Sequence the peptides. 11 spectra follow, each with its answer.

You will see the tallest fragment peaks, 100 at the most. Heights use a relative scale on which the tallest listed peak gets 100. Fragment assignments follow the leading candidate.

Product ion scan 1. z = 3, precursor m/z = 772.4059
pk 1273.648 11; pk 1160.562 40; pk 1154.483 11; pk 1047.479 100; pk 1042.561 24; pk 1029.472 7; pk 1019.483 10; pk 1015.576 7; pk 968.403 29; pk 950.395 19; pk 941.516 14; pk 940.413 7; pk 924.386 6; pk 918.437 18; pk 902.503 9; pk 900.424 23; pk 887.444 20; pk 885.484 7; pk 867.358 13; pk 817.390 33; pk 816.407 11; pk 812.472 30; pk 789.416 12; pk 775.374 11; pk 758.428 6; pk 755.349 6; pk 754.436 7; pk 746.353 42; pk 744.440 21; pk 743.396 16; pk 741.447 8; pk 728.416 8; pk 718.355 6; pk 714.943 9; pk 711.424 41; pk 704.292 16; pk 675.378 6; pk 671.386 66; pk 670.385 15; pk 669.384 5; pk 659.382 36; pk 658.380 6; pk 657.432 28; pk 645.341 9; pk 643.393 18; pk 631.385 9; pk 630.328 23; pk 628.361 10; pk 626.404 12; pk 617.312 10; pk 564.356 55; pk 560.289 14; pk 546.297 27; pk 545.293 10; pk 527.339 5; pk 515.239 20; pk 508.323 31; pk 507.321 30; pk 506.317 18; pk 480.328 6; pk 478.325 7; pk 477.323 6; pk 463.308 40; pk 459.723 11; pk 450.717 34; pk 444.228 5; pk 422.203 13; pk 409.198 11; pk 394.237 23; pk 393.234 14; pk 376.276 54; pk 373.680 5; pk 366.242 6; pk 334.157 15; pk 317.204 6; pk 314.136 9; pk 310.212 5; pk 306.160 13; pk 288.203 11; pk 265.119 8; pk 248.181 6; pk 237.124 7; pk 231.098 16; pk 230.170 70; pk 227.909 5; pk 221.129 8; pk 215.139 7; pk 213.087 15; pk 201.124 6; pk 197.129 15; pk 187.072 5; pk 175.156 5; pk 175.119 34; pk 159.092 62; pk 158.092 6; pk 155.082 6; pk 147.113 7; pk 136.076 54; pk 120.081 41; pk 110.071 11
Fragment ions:
b8: 1047.479
cleaved tag: 230.170
y3: 564.356
y1: 376.276
b5: 746.353
Imm-F: 120.081
y4: 711.424
y2: 463.308
b9: 1160.562
b6: 817.390
y5: 812.472
y7: 1042.561
b7-H2O: 900.424
b7: 918.437
b3: 560.289
y6: 941.516
b10: 1273.648
a8: 1019.483
b4: 617.312
b8-H2O: 1029.472
a5: 718.355
Candidate: (+229.16)-NSEGEATELITETFTSK(+229.16) (prob. 0.98)
Mods: a TMT 6/10/11-plex tag on the N-terminus and a TMT 6/10/11-plex tag on K17
Chemical formula: C94[13C]8H165N21[15N]2O37
From protein: General transcription and DNA repair factor IIH helicase/translocase subunit XPB (ERCC3, P19447)
Order not shown by the fragments: N1-E3

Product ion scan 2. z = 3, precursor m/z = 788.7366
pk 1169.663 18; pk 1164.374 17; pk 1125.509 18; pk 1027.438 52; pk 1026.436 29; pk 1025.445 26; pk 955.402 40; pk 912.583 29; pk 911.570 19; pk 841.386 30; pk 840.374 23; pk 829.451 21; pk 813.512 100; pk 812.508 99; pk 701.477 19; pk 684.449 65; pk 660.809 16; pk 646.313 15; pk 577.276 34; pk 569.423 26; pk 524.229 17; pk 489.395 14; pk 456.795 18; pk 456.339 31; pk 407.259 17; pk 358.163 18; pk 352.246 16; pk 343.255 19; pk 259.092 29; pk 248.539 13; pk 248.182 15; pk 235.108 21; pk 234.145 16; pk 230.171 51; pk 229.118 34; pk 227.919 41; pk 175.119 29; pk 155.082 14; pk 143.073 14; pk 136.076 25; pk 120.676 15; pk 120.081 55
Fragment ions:
b5 iso1: 813.512
b5: 812.508
b4: 684.449
Imm-F: 120.081
cleaved tag: 230.171
y4: 577.276
b2: 456.339
y1: 175.119
y8: 1025.445
b3: 569.423
b1: 343.255
b6: 911.570
b8: 1169.663
internal VEE: 358.163
Candidate: (+229.16)-ILLDQVEEAVADFDEC(+57.02)IR (prob. 0.99)
Mods: a TMT 6/10/11-plex tag on the N-terminus and carbamidomethylation on C16
Chemical formula: C100[13C]4H167N24[15N]O35S
From protein: Mitochondrial import receptor subunit TOM70 (TOMM70, O94826)
Order not shown by the fragments: A9-V10, A11-D14, E15-I17

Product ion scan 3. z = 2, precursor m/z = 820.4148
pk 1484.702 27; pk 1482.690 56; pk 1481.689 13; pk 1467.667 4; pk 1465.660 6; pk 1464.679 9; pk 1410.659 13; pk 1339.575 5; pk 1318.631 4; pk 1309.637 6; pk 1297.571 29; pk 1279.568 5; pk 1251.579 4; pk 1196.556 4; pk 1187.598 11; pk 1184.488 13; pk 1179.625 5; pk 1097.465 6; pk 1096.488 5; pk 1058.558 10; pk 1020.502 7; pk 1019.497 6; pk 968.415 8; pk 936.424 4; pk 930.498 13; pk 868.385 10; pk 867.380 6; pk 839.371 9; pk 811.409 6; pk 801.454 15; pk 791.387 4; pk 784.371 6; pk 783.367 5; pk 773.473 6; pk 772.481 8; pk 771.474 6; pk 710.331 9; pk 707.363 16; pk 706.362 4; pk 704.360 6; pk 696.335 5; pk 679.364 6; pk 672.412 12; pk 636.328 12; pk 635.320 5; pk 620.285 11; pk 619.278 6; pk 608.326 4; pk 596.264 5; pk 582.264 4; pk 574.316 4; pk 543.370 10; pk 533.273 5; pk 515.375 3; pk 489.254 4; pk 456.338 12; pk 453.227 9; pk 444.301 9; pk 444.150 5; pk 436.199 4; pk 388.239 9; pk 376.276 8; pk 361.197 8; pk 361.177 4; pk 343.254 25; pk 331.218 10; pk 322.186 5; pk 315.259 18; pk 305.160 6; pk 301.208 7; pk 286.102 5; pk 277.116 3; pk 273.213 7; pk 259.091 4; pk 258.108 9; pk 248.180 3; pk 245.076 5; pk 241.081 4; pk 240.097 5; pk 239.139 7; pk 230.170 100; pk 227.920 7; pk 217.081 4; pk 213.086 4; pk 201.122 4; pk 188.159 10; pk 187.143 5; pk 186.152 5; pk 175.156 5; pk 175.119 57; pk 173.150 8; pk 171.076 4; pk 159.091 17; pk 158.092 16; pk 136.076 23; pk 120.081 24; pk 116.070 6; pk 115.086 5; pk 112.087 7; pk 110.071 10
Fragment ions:
cleaved tag: 230.170
y1: 175.119
y10: 1297.571
b1: 343.254
Imm-F: 120.081
a1: 315.259
y1-NH3: 158.092
b5: 801.454
y9: 1184.488
b6: 930.498
b4: 672.412
b2: 456.338
b8: 1187.598
b3: 543.370
b7: 1058.558
y3: 453.227
y5: 710.331
y6: 839.371
y7: 968.415
Imm-R-NH3: 112.087
y2-NH3: 305.160
y8: 1097.465
p-H2O++: 811.409
y2: 322.186
y10-H2O: 1279.568
y4: 582.264
b9: 1318.631
y3-NH3: 436.199
a3: 515.375
Candidate: (+229.16)-ILSEEEQEMFR (prob. 0.99)
Mods: a TMT 6/10/11-plex tag on the N-terminus
Chemical formula: C68[13C]4H115N16[15N]O24S
From protein: Serine/threonine-protein kinase N2 (PKN2, Q16513)
Order not shown by the fragments: none

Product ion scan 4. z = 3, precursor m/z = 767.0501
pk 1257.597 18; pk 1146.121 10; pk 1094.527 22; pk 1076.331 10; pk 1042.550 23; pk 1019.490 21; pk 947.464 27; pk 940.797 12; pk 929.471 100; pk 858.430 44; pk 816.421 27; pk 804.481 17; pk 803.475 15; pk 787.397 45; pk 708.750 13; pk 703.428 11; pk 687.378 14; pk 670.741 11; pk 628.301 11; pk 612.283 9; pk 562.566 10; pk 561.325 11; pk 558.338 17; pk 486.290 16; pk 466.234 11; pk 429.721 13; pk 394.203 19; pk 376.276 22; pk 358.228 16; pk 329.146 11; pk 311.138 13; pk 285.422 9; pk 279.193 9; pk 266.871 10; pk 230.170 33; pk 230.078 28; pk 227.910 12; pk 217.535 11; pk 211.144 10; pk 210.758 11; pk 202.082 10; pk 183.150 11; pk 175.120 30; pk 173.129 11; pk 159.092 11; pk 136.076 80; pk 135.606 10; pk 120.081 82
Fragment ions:
b6: 929.471
Imm-F: 120.081
Imm-Y: 136.076
b4: 787.397
b5: 858.430
cleaved tag: 230.170
y1: 175.120
y8: 947.464
y7: 816.421
b7: 1042.550
y9: 1094.527
y10: 1257.597
y5: 558.338
b1: 358.228
b2: 486.290
y6: 687.378
internal YF: 311.138
Imm-W: 159.092
Candidate: (+229.16)-QQWDAAIYFMEEALQAR (prob. 0.99)
Mods: a TMT 6/10/11-plex tag on the N-terminus
Chemical formula: C101[13C]4H156N25[15N]O30S
From protein: Dynamin-like GTPase OPA1, mitochondrial (OPA1, O60313)
Order not shown by the fragments: W3-D4, A13-A16

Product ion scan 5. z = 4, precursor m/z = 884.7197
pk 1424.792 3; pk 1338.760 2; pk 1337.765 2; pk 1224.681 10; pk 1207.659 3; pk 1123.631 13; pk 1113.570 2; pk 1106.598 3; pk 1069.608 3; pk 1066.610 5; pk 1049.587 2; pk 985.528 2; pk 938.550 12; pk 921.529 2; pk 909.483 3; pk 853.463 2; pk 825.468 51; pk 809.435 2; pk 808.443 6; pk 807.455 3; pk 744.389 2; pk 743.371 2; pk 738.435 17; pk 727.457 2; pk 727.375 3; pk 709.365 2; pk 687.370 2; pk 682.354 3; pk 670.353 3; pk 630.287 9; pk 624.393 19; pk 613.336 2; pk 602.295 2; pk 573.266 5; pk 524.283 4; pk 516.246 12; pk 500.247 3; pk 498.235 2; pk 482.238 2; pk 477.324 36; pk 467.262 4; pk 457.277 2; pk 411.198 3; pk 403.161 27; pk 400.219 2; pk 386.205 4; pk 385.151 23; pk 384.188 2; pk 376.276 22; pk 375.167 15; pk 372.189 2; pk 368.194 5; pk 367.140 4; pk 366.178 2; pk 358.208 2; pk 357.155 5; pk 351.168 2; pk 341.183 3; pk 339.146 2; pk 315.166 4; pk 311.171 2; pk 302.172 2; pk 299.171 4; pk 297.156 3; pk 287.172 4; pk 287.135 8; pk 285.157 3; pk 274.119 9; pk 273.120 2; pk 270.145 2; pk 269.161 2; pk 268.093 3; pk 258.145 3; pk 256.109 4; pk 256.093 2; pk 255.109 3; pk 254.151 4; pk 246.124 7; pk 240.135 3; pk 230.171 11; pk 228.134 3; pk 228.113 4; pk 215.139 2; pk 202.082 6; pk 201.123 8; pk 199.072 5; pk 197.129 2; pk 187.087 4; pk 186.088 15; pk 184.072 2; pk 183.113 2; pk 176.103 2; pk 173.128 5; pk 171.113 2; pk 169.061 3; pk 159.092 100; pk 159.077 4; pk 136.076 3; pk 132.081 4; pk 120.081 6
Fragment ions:
Imm-W: 159.092
y5: 825.468
y2: 477.324
b3: 403.161
b3-H2O: 385.151
y1: 376.276
y3: 624.393
y4: 738.435
internal GQ: 186.088
a3: 375.167
y8: 1123.631
b4: 516.246
y6: 938.550
cleaved tag: 230.171
y9: 1224.681
internal SW: 274.119
b6: 630.287
internal SL: 201.123
internal TGQ: 287.135
internal SW-CO: 246.124
Imm-F: 120.081
internal SN: 202.082
y5-NH3: 808.443
internal SL-CO: 173.128
b5: 573.266
y7: 1066.610
b2-H2O: 199.072
internal ISN: 315.166
internal AS: 159.077
internal LGQ: 299.171
internal SW-H2O: 256.109
internal LGQS: 386.205
internal LGS-H2O: 240.135
y9-NH3: 1207.659
y11: 1424.792
internal GQS-H2O: 255.109
y5-H2O: 807.455
y8-NH3: 1106.598
internal QV: 228.134
internal GQV: 285.157
internal ISN-H2O: 297.156
internal LGS: 258.145
internal LT: 215.139
y10 iso1: 1338.760
y7-NH3: 1049.587
internal LTGQ: 400.219
y6-NH3: 921.529
internal LG: 171.113
internal LT-H2O: 197.129
internal SL-H2O: 183.113
internal GQS: 273.120
internal SN-H2O: 184.072
b7: 743.371
y10: 1337.765
b4-H2O: 498.235
a6: 602.295
internal SLT: 302.172
Candidate: (+42.01)-SSWLGGLGSGLGQSLGQVGGSLASLTGQISNFTK(+229.16) (prob. 0.90)
Mods: acetylation on the N-terminus and a TMT 6/10/11-plex tag on K34
Chemical formula: C152[13C]4H252N41[15N]O51
From protein: Thyroid receptor-interacting protein 11 (TRIP11, Q15643)
Order not shown by the fragments: S1-W3, G8-A23

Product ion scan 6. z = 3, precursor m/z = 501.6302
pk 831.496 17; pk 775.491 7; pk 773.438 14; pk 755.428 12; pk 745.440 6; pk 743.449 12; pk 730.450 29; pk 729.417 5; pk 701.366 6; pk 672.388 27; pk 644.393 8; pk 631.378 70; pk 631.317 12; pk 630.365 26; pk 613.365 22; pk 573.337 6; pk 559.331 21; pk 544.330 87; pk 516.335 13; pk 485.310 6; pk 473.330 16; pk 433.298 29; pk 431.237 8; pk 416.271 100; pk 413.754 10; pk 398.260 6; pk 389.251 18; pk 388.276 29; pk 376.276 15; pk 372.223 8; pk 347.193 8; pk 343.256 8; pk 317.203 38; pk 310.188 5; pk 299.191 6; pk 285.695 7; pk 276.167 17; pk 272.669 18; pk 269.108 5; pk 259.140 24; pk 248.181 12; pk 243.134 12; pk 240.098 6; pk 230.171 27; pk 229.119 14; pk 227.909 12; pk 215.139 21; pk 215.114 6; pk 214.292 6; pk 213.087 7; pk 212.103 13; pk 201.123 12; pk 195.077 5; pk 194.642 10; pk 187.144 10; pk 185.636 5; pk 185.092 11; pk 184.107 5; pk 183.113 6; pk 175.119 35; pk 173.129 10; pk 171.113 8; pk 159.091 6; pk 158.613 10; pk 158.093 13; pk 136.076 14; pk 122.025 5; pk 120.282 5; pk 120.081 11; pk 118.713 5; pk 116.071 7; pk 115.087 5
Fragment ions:
b2: 416.271
b3: 544.330
y5: 631.378
b1: 317.203
y1: 175.119
y6: 730.450
a2: 388.276
b4: 672.388
cleaved tag: 230.171
y2-NH3: 259.140
y5-H2O: 613.365
internal LT: 215.139
y3: 389.251
y7: 831.496
y2: 276.167
b5: 773.438
internal VE: 229.119
a3: 516.335
y1-NH3: 158.093
internal TV: 201.123
internal EL: 243.134
b5-H2O: 755.428
internal LT-CO: 187.144
internal TV-CO: 173.129
a4: 644.393
y3-NH3: 372.223
b2-H2O: 398.260
a5: 745.440
internal TV-H2O: 183.113
y4-NH3: 485.310
Candidate: (+229.16)-SVQQTVELLTR (prob. 0.99)
Mods: a TMT 6/10/11-plex tag on the N-terminus
Chemical formula: C62[13C]4H116N17[15N]O21
From protein: Mediator of RNA polymerase II transcription subunit 20 (MED20, Q9H944)
Order not shown by the fragments: E7-L8

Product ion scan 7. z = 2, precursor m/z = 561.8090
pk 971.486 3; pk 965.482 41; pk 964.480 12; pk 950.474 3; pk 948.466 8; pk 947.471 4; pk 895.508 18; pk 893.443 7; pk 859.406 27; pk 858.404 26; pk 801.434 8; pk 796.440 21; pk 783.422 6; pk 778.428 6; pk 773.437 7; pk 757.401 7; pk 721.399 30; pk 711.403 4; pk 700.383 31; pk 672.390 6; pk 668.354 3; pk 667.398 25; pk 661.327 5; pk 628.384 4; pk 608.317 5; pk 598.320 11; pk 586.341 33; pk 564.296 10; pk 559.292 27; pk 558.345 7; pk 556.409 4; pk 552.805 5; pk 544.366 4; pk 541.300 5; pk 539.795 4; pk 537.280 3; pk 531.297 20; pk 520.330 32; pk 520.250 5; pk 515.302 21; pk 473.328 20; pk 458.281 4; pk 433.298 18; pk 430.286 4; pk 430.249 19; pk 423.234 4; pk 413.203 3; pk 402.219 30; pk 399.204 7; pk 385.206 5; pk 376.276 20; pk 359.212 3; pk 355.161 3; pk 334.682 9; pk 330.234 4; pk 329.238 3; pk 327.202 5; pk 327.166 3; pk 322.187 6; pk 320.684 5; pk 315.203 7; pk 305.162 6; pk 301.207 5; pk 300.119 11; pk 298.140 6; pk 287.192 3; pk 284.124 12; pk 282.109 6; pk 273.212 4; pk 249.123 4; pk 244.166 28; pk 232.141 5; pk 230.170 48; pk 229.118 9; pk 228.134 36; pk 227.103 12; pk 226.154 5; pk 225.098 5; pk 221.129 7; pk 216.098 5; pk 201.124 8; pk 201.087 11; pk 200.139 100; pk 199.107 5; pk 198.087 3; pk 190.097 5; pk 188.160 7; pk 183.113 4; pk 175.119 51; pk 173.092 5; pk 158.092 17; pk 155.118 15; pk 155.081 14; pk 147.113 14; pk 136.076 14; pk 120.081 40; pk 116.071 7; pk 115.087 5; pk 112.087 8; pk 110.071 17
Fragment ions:
y1: 175.119
cleaved tag: 230.170
Imm-F: 120.081
b4: 586.341
b5: 700.383
y6: 721.399
b2: 402.219
b3: 515.302
y1-NH3: 158.092
b6: 801.434
Imm-R-NH3: 112.087
a4: 558.345
a6: 773.437
a5: 672.390
b6-H2O: 783.422
y2-NH3: 305.162
y2: 322.187
y5: 608.317
p-H2O++: 552.805
y4-NH3: 520.250
y3: 423.234
y4: 537.280
b1: 287.192
Candidate: (+229.16)-GDLANTFR (prob. 0.99)
Mods: a TMT 6/10/11-plex tag on the N-terminus
Chemical formula: C46[13C]4H80N13[15N]O15
From protein: All-trans retinoic acid-induced differentiation factor (ATRAID, Q6UW56)
Order not shown by the fragments: none

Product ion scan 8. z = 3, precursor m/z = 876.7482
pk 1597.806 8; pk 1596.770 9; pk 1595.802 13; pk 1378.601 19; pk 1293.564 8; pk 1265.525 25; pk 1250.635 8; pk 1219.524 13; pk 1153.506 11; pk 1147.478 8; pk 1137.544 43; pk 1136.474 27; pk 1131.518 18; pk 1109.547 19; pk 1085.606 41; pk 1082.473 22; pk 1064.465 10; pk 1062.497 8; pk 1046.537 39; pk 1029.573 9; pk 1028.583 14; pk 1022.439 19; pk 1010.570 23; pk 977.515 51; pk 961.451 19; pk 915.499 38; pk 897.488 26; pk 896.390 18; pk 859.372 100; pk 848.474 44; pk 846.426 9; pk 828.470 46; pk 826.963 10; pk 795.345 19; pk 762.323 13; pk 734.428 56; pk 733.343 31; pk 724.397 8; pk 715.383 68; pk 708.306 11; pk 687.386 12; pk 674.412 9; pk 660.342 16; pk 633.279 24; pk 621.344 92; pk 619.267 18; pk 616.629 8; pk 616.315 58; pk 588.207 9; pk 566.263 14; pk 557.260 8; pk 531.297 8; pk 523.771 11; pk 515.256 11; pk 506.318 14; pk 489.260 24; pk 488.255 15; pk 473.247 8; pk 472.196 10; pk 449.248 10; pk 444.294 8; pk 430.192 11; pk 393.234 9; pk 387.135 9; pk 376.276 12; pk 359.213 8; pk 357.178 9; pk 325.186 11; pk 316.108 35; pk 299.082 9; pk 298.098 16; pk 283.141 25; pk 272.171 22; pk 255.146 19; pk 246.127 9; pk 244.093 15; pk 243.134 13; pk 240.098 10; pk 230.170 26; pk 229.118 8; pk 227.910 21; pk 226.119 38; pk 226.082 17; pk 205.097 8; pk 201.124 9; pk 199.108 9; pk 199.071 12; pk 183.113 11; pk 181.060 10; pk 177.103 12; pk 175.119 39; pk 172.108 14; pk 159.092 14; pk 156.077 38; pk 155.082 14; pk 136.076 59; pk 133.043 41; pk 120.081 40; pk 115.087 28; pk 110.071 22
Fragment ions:
y7: 859.372
b3: 621.344
Imm-Y: 136.076
b4: 734.428
b6: 977.515
b5: 848.474
b7: 1137.544
Imm-C(cam): 133.043
y1: 175.119
y9: 1136.474
cleaved tag: 230.170
y10: 1265.525
y5: 633.279
y2: 272.171
a7: 1109.547
y11: 1378.601
y8: 1022.439
y2-NH3: 255.146
b2: 506.318
y6: 762.323
y7++: 430.192
y17+++: 708.306
internal INE: 357.178
internal PEC(+57.02)SN: 588.207
b1: 393.234
internal PEC(+57.02): 387.135
y4: 473.247
b8: 1250.635
Candidate: (+229.16)-YLDINEC(+57.02)ILENYPEC(+57.02)SNPR (prob. 0.99)
Mods: a TMT 6/10/11-plex tag on the N-terminus, carbamidomethylation on C7 and carbamidomethylation on C15
Chemical formula: C110[13C]4H175N28[15N]O38S2
From protein: Uronyl 2-sulfotransferase (UST, Q9Y2C2)
Order not shown by the fragments: S16-N17

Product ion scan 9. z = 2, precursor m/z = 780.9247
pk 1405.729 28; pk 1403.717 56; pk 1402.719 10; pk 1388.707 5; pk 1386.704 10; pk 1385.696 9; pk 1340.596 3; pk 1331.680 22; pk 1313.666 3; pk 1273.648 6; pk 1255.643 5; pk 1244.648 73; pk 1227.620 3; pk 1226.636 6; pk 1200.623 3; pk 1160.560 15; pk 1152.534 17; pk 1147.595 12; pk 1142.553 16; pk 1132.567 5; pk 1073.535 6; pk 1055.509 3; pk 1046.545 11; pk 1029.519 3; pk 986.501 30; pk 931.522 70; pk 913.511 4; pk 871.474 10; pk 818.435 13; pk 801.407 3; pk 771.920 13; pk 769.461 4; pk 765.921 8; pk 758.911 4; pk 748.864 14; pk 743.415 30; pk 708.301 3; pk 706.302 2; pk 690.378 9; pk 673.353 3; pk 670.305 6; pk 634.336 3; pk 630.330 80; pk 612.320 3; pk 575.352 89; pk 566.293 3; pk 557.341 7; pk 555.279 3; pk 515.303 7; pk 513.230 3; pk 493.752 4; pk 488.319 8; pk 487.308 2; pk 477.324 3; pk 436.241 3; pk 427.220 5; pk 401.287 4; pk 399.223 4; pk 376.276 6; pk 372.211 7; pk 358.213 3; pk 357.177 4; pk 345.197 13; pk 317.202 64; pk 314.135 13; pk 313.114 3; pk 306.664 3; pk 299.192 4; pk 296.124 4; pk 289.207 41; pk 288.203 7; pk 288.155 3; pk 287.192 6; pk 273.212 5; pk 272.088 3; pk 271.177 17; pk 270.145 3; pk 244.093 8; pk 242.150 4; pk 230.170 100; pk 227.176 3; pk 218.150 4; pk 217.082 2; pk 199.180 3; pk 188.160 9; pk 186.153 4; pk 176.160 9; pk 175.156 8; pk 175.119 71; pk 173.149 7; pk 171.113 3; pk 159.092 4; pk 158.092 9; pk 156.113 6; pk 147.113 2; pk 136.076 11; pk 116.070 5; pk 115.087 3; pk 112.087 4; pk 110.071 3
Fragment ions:
cleaved tag: 230.170
y5: 575.352
b4: 630.330
y11: 1244.648
y1: 175.119
y8: 931.522
b1: 317.202
a1: 289.207
b5: 743.415
b7: 986.501
y2-NH3: 271.177
b9-H2O: 1142.553
b9: 1160.560
p-H2O++: 771.920
y7: 818.435
internal PTD: 314.135
y10: 1147.595
y9: 1046.545
b6: 871.474
y6: 690.378
y1-NH3: 158.092
internal QD: 244.093
y4: 488.319
y5-H2O: 557.341
y2: 288.203
b3: 515.303
b8: 1073.535
y11-H2O: 1226.636
internal PTDIQD: 670.305
b10: 1273.648
b10-H2O: 1255.643
internal PTDI: 427.220
a9: 1132.567
y3: 401.287
internal DIQ: 357.177
y8-H2O: 913.511
internal IQ: 242.150
internal PTD-H2O: 296.124
Imm-R-NH3: 112.087
y11-NH3: 1227.620
internal II-CO: 199.180
internal SSI-H2O: 270.145
internal SSI: 288.155
y7-NH3: 801.407
y6-NH3: 673.353
internal PTDIQ: 555.279
internal II: 227.176
y9-NH3: 1029.519
b4-H2O: 612.320
a3: 487.308
internal TD: 217.082
Candidate: (+229.16)-SPTDIQDSSIIR (prob. 0.99)
Mods: a TMT 6/10/11-plex tag on the N-terminus
Chemical formula: C63[13C]4H114N17[15N]O24
From protein: Rho-related BTB domain-containing protein 3 (RHOBTB3, O94955)
Order not shown by the fragments: none

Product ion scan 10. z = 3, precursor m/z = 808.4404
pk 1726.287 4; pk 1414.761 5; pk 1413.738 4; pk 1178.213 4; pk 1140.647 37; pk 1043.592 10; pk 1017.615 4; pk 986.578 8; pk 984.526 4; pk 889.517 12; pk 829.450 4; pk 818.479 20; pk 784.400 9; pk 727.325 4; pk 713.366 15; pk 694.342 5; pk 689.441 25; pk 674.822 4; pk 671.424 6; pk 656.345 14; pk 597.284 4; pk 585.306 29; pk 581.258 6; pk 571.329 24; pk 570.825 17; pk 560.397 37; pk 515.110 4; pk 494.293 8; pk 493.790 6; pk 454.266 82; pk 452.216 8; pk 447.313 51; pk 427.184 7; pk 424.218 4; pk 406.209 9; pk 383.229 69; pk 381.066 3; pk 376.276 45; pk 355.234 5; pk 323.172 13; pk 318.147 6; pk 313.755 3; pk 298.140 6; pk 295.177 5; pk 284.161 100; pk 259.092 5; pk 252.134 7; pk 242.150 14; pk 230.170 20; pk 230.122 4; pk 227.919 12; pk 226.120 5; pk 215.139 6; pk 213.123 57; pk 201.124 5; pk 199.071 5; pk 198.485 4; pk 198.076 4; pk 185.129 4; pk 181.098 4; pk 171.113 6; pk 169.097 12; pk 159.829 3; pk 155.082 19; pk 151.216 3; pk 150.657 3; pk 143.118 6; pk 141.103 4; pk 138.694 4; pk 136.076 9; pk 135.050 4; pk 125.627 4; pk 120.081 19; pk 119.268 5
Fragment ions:
b3: 284.161
b5: 454.266
b4: 383.229
b2: 213.123
y2: 447.313
y1: 376.276
y9: 1140.647
y3: 560.397
b6: 585.306
y4: 689.441
y9++ iso1: 571.329
y5: 818.479
cleaved tag: 230.170
internal PG: 155.082
y9++: 570.825
b8: 713.366
b7: 656.345
internal AVA: 242.150
internal PGPA: 323.172
internal PA: 169.097
y6: 889.517
y8: 1043.592
b9: 784.400
internal PGPAE: 452.216
y7: 986.578
internal PAEE: 427.184
internal PGP: 252.134
internal PAE: 298.140
internal VA: 171.113
internal VA-CO: 143.118
y4-H2O: 671.424
internal PGPAEE: 581.258
y7++: 493.790
a4: 355.234
internal GPA: 226.120
internal EE: 259.092
a2: 185.129
internal PA-CO: 141.103
y12: 1413.738
Candidate: (+42.01)-AVAVAMAGALIGSEPGPAEELAK(+229.16) (prob. 0.99)
Mods: acetylation on the N-terminus and a TMT 6/10/11-plex tag on K23
Chemical formula: C104[13C]4H180N25[15N]O34S
From protein: ATP-dependent RNA helicase DHX8 (DHX8, Q14562)
Order not shown by the fragments: A1-V2, G12-E14

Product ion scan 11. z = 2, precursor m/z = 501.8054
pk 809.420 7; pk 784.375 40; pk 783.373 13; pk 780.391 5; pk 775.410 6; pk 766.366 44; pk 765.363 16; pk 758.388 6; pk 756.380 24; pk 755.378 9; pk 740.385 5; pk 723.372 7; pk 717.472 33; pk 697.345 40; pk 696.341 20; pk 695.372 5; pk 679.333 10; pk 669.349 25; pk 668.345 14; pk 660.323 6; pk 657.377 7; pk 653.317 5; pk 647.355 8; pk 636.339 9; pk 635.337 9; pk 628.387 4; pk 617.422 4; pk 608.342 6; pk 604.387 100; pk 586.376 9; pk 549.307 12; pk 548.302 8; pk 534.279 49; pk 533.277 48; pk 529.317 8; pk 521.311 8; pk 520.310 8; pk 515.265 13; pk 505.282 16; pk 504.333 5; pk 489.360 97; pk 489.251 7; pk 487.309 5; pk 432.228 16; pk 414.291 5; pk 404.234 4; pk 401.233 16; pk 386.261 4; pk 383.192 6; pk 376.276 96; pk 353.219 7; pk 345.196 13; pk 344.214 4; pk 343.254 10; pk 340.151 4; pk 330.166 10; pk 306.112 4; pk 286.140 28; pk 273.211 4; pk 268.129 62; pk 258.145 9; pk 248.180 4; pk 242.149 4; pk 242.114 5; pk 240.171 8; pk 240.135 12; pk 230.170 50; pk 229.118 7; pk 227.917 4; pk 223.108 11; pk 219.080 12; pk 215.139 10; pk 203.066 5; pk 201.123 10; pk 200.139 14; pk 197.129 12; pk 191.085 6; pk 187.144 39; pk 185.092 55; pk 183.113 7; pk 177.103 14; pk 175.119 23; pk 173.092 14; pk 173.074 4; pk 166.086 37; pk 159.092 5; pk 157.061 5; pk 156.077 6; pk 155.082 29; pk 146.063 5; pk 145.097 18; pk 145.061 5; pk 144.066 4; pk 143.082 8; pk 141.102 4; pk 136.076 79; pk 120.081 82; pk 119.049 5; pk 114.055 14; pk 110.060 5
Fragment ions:
y3: 604.387
y2: 489.360
y1: 376.276
b3-H2O: 268.129
b2: 185.092
cleaved tag: 230.170
y4: 717.472
b3: 286.140
b1: 114.055
internal TLD: 330.166
y3-H2O: 586.376
a3: 258.145
Candidate: (+42.01)-AATLDLK(+229.16) (prob. 0.99)
Mods: acetylation on the N-terminus and a TMT 6/10/11-plex tag on K7
Chemical formula: C42[13C]4H80N9[15N]O14
Order not shown by the fragments: none

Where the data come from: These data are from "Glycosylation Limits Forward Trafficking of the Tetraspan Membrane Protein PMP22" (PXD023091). Organism(s): Homo sapiens. Experimental condition: strain: HEK293; material: cell lysate; treatment: anti-myc co-immunoprecipitation (PMP22 bait); extract: anti-myc immunoprecipitate; method: TMT 6-plex, MudPIT LC-MS/MS. Protein digestion was performed with trypsin. Fragmentation used: HCD.